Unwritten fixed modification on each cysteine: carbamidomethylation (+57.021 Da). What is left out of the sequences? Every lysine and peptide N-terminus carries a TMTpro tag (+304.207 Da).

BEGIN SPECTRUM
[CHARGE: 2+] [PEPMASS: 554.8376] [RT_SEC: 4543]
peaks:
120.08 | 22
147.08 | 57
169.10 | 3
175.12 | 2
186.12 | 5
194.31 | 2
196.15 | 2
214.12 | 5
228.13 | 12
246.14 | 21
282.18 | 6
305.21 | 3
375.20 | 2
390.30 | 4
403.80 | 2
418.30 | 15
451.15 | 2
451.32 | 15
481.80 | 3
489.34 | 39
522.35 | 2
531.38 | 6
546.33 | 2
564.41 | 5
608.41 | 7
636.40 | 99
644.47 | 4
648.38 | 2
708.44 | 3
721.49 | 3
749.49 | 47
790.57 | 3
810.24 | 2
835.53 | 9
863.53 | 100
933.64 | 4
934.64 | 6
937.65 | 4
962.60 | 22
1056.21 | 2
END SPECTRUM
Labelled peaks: [(147.08, "y(1)"), (246.14, "y(2)"), (418.30, "b(1)"), (489.34, "b(2)"), (636.40, "b(3)"), (749.49, "b(4)"), (863.53, "b(5)"), (962.60, "b(6)"), (228.13, "y(2)-H2O"), (390.30, "a(1)"), (608.41, "a(3)"), (721.49, "a(4)"), (835.53, "a(5)"), (546.33, "parent-NH3^2+"), (186.12, "int NV-CO"), (214.12, "int NV"), (375.20, "int FLN"), (120.08, "Imm-F"), (305.21, "cleaved tag")]
Candidate peptides:
1. LAFLNVQ | 99%
PTMs: only the fixed ones | Formula: C46[13C]7H86N10[15N]2O13 | Mass error: -0.6 ppm | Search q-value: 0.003 | Taxon: Mus musculus | Measured neutral mass: 1107.661 Da | Residues the ladder does not order: none

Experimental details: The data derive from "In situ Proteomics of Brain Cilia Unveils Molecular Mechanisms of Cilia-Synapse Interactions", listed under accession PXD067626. The sample analysed here came from Mus musculus. Experimental condition: extract: streptavidin-enriched biotinylated proteins; fraction: fraction 9. The protease here was trypsin. Fragment ions were generated by HCD.